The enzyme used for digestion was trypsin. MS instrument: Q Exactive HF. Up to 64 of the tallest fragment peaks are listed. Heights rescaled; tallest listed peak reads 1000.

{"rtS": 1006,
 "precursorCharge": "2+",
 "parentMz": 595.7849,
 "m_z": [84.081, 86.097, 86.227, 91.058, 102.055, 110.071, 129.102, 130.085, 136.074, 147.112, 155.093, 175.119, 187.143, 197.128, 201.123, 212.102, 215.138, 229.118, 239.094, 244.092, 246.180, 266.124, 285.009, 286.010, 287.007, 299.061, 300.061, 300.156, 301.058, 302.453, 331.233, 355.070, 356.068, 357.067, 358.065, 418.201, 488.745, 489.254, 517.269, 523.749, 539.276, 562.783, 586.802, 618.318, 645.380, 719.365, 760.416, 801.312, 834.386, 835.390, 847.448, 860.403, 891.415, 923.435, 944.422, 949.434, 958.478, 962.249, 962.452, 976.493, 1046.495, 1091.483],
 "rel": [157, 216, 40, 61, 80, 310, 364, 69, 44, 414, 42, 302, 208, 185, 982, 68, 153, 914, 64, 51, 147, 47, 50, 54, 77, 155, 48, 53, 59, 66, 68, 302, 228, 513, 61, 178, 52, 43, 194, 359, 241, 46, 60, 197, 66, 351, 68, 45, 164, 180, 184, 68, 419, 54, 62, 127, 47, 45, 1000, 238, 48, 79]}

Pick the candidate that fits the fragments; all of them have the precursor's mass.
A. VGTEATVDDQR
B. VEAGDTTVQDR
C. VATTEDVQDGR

B. Matched b and y ions per candidate: 3 for A, 11 for B and 2 for C.

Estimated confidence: very high, 99%
Fragment assignments: immonium E (102.055), y1 (175.119), a2 (201.123), b2 (229.118), internal QD (244.092), b3 (300.156), y3 (418.201), y4 (517.269), y5 (618.318), y6 (719.365), y7 (834.386), y8 (891.415), y9 (962.452), y10 (1091.483)
Probable co-eluting peptide: LTESDKADLAK [z=2] - y1 (147.112), b2 (215.138), y3 (331.233), y7 (760.416), y8 (847.448), y9 (976.493)